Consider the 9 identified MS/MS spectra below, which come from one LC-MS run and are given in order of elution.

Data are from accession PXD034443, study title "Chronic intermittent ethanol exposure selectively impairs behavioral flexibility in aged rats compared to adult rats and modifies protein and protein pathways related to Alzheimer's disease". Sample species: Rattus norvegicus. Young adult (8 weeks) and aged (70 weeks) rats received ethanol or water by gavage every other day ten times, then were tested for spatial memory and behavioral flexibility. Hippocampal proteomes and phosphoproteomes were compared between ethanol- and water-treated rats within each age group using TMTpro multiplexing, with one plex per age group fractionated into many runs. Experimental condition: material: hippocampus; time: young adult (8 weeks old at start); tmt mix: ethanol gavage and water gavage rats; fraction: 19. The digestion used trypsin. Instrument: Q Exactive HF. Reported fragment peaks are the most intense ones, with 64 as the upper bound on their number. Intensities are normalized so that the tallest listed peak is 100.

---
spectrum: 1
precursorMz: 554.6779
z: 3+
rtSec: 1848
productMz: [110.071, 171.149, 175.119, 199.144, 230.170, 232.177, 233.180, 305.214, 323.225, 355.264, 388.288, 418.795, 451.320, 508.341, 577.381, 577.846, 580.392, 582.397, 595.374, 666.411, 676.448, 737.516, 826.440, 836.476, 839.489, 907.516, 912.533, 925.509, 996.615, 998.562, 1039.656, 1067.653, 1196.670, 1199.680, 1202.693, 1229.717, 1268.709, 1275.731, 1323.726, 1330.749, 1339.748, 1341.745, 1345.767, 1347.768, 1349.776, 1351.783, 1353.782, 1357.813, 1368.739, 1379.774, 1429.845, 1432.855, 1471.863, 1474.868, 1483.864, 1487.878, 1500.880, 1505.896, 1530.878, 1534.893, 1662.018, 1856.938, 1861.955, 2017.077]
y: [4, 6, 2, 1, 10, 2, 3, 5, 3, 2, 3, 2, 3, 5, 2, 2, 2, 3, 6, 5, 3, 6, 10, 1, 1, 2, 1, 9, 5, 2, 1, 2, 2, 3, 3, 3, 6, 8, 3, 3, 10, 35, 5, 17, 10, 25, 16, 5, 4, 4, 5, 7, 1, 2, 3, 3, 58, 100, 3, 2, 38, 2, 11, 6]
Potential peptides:
* [TMTpro]-K[TMTpro]VC[Carbamidomethyl]ASGK[TMTpro] [0.90]
Elemental formula: C54[13C]21H131N13[15N]6O19S; Share of listed intensity explained: 19%; Neutral mass: 1661.012 Da
Identified fragments: 451.320 -> y1, 508.341 -> y2, 595.374 -> y3, 666.411 -> y4, 826.440 -> y5, 925.509 -> y6, 737.516 -> b1, 418.795 -> b2++, 996.615 -> b3, 1067.653 -> b4, 577.846 -> b5++, 1039.656 -> a4, 1662.018 -> p, 305.214 -> whole tag

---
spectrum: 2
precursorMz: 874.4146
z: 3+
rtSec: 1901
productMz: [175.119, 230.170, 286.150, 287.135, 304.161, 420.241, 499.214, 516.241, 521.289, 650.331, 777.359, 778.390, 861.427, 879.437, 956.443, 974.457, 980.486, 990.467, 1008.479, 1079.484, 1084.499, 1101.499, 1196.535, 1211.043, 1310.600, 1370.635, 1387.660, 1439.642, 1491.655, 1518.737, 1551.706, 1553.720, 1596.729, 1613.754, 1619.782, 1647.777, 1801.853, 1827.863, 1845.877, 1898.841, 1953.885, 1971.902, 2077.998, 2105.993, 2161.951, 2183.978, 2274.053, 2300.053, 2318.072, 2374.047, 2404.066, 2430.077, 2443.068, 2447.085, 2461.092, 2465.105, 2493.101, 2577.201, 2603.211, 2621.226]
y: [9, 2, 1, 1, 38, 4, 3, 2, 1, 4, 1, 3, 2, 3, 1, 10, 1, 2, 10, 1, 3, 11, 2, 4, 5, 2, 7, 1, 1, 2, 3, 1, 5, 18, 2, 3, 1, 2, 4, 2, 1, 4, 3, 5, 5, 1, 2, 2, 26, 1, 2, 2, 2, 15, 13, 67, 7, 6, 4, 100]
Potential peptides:
* [TMTpro]-DTEQTEPEQREPTPYPDER [0.99]
Elemental formula: C104[13C]7H170N28[15N]2O43; Share of listed intensity explained: 66%; Neutral mass: 2620.222 Da
Identified fragments: 175.119 -> y1, 304.161 -> y2, 516.241 -> y4, 974.457 -> y8, 1387.660 -> y11, 1613.754 -> y13, 1971.902 -> y16, 1101.499 -> y18++, 420.241 -> b1, 521.289 -> b2, 650.331 -> b3, 778.390 -> b4, 879.437 -> b5, 1008.479 -> b6, 1518.737 -> b10, 1647.777 -> b11, 1845.877 -> b13, 2105.993 -> b15, 2318.072 -> b17, 286.150 -> y2-H2O, 287.135 -> y2-NH3, 499.214 -> y4-NH3, 956.443 -> y8-H2O, 1370.635 -> y11-NH3, 1596.729 -> y13-NH3, 1953.885 -> y16-H2O, 2183.978 -> y18-H2O, 861.427 -> b5-H2O, 990.467 -> b6-H2O, 1827.863 -> b13-H2O, 2300.053 -> b17-H2O, 2430.077 -> b18-NH3, 980.486 -> a6, 1619.782 -> a11, 2077.998 -> a15, 2621.226 -> p

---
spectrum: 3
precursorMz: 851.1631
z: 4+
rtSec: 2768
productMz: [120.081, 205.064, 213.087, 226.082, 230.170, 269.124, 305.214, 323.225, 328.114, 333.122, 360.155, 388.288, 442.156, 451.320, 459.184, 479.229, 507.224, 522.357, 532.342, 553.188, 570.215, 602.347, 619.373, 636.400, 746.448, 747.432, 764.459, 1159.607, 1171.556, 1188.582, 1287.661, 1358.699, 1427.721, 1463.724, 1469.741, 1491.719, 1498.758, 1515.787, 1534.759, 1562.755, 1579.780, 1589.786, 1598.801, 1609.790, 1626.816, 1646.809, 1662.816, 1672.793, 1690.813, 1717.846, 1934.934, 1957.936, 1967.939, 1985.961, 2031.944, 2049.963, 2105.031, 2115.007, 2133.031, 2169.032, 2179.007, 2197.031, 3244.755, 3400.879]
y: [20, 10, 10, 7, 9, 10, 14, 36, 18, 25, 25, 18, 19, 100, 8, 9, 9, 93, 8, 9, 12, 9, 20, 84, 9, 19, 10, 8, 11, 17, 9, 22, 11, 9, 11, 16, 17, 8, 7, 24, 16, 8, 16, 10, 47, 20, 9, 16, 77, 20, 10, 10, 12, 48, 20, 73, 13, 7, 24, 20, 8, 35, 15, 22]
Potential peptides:
* [TMTpro]-M[Oxidation]GQAGSTISNSHAQPFDFPDDNQNAK[TMTpro] [0.90]
Elemental formula: C132[13C]14H223N37[15N]4O50S; Share of listed intensity explained: 71%; Neutral mass: 3400.623 Da
Identified fragments: 451.320 -> y1, 522.357 -> y2, 636.400 -> y3, 764.459 -> y4, 1491.719 -> b12, 1562.755 -> b13, 1690.813 -> b14, 1934.934 -> b16, 2049.963 -> b17, 2197.031 -> b18, 619.373 -> y3-NH3, 746.448 -> y4-H2O, 747.432 -> y4-NH3, 1188.582 -> y8-NH3, 1427.721 -> b12-CH4SO, 1498.758 -> b13-CH4SO, 1626.816 -> b14-CH4SO, 1672.793 -> b14-H2O, 1985.961 -> b17-CH4SO, 2031.944 -> b17-H2O, 2133.031 -> b18-CH4SO, 2179.007 -> b18-H2O, 1463.724 -> a12, 1534.759 -> a13, 1662.816 -> a14, 2169.032 -> a18, 213.087 -> int. PD, 328.114 -> int. PDD, 360.155 -> int. PFD, 442.156 -> int. PDDN, 507.224 -> int. PFDF, 570.215 -> int. PDDNQ, 120.081 -> immonium F, 305.214 -> whole tag

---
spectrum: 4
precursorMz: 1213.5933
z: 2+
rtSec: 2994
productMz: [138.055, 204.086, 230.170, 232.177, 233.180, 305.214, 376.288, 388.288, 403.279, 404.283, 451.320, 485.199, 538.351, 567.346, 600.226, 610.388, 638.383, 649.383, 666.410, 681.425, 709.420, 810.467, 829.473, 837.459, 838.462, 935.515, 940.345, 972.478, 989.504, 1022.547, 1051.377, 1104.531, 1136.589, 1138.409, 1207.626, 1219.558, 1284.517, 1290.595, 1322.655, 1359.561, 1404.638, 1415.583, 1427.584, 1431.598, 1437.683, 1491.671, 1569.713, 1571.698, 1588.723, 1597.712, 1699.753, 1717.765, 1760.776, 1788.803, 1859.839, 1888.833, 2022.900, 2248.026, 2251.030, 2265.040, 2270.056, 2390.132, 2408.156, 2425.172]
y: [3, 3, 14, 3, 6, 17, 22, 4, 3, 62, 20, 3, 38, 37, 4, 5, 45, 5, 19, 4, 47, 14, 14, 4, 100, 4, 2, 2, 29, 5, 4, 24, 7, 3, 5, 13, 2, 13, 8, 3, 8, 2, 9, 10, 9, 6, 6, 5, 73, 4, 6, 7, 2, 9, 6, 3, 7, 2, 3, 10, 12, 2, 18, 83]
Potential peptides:
* [TMTpro]-VYAAEPSNADDC[Carbamidomethyl]YQSK[TMTpro] [0.99]
Elemental formula: C92[13C]14H162N22[15N]4O36S; Share of listed intensity explained: 78%; Neutral mass: 2425.172 Da
Identified fragments: 451.320 -> y1, 538.351 -> y2, 666.410 -> y3, 829.473 -> y4, 989.504 -> y5, 1104.531 -> y6, 1219.558 -> y7, 1290.595 -> y8, 1404.638 -> y9, 1491.671 -> y10, 1588.723 -> y11, 1717.765 -> y12, 1788.803 -> y13, 1859.839 -> y14, 2022.900 -> y15, 404.283 -> b1, 567.346 -> b2, 638.383 -> b3, 709.420 -> b4, 838.462 -> b5, 935.515 -> b6, 1022.547 -> b7, 1136.589 -> b8, 1207.626 -> b9, 1322.655 -> b10, 1437.683 -> b11, 1597.712 -> b12, 1760.776 -> b13, 1888.833 -> b14, 649.383 -> y3-NH3, 972.478 -> y5-NH3, 1571.698 -> y11-NH3, 1699.753 -> y12-H2O, 376.288 -> a1, 610.388 -> a3, 681.425 -> a4, 810.467 -> a5, 1569.713 -> a12, 485.199 -> int. PSNAD, 600.226 -> int. PSNADD, 305.214 -> whole tag

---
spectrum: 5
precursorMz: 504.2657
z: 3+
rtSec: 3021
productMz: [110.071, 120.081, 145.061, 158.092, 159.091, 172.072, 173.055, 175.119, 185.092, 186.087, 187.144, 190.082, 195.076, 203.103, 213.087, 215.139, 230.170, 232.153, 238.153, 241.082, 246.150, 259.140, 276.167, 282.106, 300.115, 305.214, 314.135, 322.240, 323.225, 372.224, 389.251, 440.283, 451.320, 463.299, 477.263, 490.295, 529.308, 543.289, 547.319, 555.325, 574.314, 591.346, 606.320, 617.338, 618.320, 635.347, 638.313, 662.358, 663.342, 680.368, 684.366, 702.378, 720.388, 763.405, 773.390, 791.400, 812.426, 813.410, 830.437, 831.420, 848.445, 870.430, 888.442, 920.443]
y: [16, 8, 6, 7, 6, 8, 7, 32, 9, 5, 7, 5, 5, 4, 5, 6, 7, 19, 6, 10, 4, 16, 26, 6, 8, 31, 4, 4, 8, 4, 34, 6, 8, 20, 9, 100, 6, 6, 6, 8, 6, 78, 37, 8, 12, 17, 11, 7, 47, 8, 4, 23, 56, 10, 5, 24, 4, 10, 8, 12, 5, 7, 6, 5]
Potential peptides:
* [TMTpro]-WDGQETTLTR [0.99]
Elemental formula: C59[13C]7H104N16[15N]2O22; Share of listed intensity explained: 73%; Neutral mass: 1509.775 Da
Identified fragments: 175.119 -> y1, 276.167 -> y2, 389.251 -> y3, 490.295 -> y4, 591.346 -> y5, 720.388 -> y6, 848.445 -> y7, 606.320 -> b2, 663.342 -> b3, 791.400 -> b4, 920.443 -> b5, 158.092 -> y1-NH3, 259.140 -> y2-NH3, 372.224 -> y3-NH3, 574.314 -> y5-NH3, 702.378 -> y6-H2O, 830.437 -> y7-H2O, 831.420 -> y7-NH3, 888.442 -> y8-NH3, 773.390 -> b4-H2O, 463.299 -> a1, 635.347 -> a3, 763.405 -> a4, 145.061 -> int. DG-CO, 173.055 -> int. DG, 185.092 -> int. TT-H2O, 186.087 -> int. GQ, 187.144 -> int. TL-CO, 203.103 -> int. TT, 215.139 -> int. TL, 159.091 -> immonium W, 305.214 -> whole tag

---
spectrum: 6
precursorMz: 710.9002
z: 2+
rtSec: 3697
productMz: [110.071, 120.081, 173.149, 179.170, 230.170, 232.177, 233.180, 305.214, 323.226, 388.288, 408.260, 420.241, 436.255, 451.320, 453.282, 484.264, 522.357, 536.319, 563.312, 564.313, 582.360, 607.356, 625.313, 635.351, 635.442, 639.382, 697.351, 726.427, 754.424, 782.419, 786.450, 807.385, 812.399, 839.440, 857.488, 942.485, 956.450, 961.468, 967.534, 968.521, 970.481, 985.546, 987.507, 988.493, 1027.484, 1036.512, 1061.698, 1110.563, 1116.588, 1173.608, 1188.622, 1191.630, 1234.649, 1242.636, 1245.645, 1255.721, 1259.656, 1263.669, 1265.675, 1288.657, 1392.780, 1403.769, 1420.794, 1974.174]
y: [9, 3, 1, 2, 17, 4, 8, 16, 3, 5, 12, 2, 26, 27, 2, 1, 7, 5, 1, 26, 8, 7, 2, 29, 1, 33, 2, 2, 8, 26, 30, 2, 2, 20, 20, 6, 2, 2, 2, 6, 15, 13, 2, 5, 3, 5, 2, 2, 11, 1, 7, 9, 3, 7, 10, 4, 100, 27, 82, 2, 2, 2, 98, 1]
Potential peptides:
* [TMTpro]-MQAFGMK[TMTpro] [0.99]
Elemental formula: C51[13C]14H107N11[15N]4O15S2; Share of listed intensity explained: 54%; Neutral mass: 1419.786 Da
Identified fragments: 451.320 -> y1, 582.360 -> y2, 639.382 -> y3, 786.450 -> y4, 857.488 -> y5, 985.546 -> y6, 436.255 -> b1, 564.313 -> b2, 635.351 -> b3, 782.419 -> b4, 839.440 -> b5, 970.481 -> b6, 968.521 -> y6-NH3, 408.260 -> a1, 536.319 -> a2, 607.356 -> a3, 754.424 -> a4, 942.485 -> a6, 1420.794 -> p, 120.081 -> immonium F, 305.214 -> whole tag

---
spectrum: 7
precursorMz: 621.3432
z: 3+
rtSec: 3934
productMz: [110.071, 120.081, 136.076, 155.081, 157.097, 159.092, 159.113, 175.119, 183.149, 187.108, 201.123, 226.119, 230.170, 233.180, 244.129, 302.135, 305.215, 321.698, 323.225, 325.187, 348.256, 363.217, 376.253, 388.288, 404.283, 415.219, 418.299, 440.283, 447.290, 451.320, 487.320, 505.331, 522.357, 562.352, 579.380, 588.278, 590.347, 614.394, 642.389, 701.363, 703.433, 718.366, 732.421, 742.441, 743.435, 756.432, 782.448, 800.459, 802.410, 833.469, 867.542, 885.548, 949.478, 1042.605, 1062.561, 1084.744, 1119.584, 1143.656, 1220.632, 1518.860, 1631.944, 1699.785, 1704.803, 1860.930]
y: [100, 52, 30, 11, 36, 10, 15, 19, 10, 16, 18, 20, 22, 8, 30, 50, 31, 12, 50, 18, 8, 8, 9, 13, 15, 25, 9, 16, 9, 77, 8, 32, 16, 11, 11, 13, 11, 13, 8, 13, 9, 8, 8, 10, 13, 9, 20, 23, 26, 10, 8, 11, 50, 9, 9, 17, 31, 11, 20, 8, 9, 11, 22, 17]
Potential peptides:
* [TMTpro]-VTHTGIFTLYSYR [0.99]
Elemental formula: C81[13C]7H133N19[15N]2O23; Share of listed intensity explained: 45%; Neutral mass: 1861.008 Da
Identified fragments: 175.119 -> y1, 588.278 -> y4, 701.363 -> y5, 802.410 -> y6, 949.478 -> y7, 1062.561 -> y8, 1119.584 -> y9, 1220.632 -> y10, 404.283 -> b1, 505.331 -> b2, 642.389 -> b3, 321.698 -> b3++, 743.435 -> b4, 800.459 -> b5, 487.320 -> b2-H2O, 363.217 -> b4-H2O++, 782.448 -> b5-H2O, 1042.605 -> b7-H2O, 1143.656 -> b8-H2O, 614.394 -> a3, 110.071 -> immonium H, 120.081 -> immonium F, 136.076 -> immonium Y, 305.215 -> whole tag

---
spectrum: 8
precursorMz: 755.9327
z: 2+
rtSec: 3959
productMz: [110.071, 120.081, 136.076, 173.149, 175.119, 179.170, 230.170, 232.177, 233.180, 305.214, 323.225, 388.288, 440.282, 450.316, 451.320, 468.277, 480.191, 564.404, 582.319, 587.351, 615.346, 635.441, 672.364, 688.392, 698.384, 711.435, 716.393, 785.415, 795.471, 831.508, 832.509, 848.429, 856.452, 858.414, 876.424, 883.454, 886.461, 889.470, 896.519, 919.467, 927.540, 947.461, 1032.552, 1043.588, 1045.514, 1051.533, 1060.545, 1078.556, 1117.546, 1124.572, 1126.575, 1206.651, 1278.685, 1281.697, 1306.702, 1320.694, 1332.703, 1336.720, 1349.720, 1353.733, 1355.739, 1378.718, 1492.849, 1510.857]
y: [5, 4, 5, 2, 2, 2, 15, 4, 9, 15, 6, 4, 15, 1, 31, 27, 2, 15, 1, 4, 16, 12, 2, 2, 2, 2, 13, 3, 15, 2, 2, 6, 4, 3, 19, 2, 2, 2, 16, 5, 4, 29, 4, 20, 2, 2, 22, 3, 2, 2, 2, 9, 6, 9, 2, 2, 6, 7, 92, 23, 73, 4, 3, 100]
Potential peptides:
* [TMTpro]-YFTC[Carbamidomethyl]ALK[TMTpro] [0.99]
Elemental formula: C58[13C]14H113N11[15N]4O17S; Share of listed intensity explained: 55%; Neutral mass: 1509.851 Da
Identified fragments: 451.320 -> y1, 564.404 -> y2, 635.441 -> y3, 795.471 -> y4, 896.519 -> y5, 1043.588 -> y6, 468.277 -> b1, 615.346 -> b2, 716.393 -> b3, 876.424 -> b4, 947.461 -> b5, 1060.545 -> b6, 698.384 -> b3-H2O, 858.414 -> b4-H2O, 440.282 -> a1, 587.351 -> a2, 688.392 -> a3, 848.429 -> a4, 919.467 -> a5, 1032.552 -> a6, 1510.857 -> p, 480.191 -> int. FTC[Carbamidomethyl]A, 120.081 -> immonium F, 136.076 -> immonium Y, 305.214 -> whole tag

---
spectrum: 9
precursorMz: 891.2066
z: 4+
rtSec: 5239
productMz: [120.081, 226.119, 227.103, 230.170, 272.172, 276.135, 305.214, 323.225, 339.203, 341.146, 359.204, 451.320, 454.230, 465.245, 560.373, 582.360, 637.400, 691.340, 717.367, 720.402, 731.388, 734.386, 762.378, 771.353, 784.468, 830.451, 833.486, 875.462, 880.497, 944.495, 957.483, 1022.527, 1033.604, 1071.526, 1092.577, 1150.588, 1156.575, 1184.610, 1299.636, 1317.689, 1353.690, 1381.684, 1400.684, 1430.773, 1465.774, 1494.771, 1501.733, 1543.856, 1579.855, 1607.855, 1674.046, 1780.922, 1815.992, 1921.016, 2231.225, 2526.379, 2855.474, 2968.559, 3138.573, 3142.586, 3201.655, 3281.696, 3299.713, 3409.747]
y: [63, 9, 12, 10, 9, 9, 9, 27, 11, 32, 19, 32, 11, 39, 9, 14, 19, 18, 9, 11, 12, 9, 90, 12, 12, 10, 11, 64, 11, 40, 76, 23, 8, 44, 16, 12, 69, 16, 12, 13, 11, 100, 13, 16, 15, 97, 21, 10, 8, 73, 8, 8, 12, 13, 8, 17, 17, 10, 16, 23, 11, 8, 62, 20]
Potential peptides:
* [TMTpro]-M[Oxidation]QHLNPDPQLIPDQITTDINPEC[Carbamidomethyl]LVSPR [0.99]
Elemental formula: C147[13C]7H250N40[15N]2O50S2; Share of listed intensity explained: 54%; Neutral mass: 3560.797 Da
Identified fragments: 272.172 -> y2, 359.204 -> y3, 731.388 -> y6, 957.483 -> y8, 1071.526 -> y9, 1184.610 -> y10, 1299.636 -> y11, 1400.684 -> y12, 1501.733 -> y13, 717.367 -> b3, 830.451 -> b4, 944.495 -> b5, 1156.575 -> b7, 1381.684 -> b9, 691.340 -> b9++, 1494.771 -> b10, 1607.855 -> b11, 880.497 -> b5-CH4SO, 1092.577 -> b7-CH4SO, 1317.689 -> b9-CH4SO, 1430.773 -> b10-CH4SO, 1543.856 -> b11-CH4SO, 1022.527 -> b15-NH3++, 1353.690 -> a9, 1579.855 -> a11, 226.119 -> int. PQ, 227.103 -> int. PE, 339.203 -> int. PQL, 341.146 -> int. DPQ, 454.230 -> int. DPQL, 305.214 -> whole tag